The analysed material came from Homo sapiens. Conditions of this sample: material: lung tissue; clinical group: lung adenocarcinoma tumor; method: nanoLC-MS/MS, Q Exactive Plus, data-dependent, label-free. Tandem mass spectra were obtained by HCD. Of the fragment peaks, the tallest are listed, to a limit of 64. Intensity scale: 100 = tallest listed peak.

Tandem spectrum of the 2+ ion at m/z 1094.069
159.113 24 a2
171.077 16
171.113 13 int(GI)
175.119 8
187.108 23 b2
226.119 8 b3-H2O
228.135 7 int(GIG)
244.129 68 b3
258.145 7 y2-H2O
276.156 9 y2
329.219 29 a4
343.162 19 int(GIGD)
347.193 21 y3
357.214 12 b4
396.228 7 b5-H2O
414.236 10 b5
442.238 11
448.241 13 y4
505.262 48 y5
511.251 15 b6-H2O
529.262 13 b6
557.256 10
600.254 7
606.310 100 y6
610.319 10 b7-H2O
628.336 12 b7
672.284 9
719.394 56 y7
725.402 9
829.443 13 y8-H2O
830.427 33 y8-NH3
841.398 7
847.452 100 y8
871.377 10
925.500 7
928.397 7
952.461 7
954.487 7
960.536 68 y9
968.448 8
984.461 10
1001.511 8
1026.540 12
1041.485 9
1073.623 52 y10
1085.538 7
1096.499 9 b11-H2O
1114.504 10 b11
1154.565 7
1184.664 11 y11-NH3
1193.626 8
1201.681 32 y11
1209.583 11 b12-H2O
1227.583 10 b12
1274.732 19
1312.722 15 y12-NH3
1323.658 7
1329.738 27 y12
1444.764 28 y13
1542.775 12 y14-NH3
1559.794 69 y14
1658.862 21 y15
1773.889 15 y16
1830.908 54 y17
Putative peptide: SVGIGDVDDQQLIQITGTAEK [fairly confident]
Theoretical neutral mass: 2186.1067 Da | Explained intensity: 84% | Cleavages seen: 18 of 20 | Protein: Collagen alpha-6(VI) chain (COL6A6, A6NMZ7) | Organism: Homo sapiens | Observed mass: 2186.123 Da | Order not shown by the fragments: S1-V2, E20-K21